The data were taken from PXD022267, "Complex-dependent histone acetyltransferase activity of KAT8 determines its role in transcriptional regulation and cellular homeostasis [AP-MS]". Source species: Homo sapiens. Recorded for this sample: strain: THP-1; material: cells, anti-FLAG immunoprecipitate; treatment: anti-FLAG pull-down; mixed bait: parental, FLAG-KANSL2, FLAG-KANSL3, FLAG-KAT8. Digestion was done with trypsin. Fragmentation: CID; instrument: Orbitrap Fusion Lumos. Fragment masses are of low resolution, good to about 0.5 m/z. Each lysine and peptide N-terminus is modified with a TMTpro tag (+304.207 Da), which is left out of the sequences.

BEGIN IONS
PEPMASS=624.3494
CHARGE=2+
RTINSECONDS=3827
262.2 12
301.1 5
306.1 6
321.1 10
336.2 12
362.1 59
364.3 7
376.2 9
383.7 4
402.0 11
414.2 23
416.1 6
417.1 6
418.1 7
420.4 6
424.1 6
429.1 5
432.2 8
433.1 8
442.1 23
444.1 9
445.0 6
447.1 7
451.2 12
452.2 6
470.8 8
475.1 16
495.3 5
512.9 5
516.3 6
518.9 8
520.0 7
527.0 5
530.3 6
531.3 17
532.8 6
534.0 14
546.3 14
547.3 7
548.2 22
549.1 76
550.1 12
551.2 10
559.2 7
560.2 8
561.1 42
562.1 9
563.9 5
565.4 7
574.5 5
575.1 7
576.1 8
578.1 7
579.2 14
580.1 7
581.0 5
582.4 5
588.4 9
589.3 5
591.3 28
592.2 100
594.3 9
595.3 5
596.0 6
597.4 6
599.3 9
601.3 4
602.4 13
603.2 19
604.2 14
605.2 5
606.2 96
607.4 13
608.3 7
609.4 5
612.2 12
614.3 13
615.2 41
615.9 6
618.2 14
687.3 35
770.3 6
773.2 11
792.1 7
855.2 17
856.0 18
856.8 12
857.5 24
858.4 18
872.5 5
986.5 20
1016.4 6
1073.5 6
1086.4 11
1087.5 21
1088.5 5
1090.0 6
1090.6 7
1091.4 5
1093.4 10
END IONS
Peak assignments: y_5 (561.1) | precursor-H2O++ (615.2) | b_4 (687.3) | b_6 (857.5) | b_7 (986.5) | b_2 (475.1) | y_2 (262.2) | y_7 (773.2) | y_5 M+1 (562.1) | b_1 (376.2) | b_8 (1073.5) | y_8 (872.5)
Shortlist:
1) AVPDAVESR, probable
Modifications: only the fixed ones; Chemical formula: C47[13C]7H91N13[15N]2O18; Precursor mass error: +0.0 ppm; Intensity explained: 17%; Species: Homo sapiens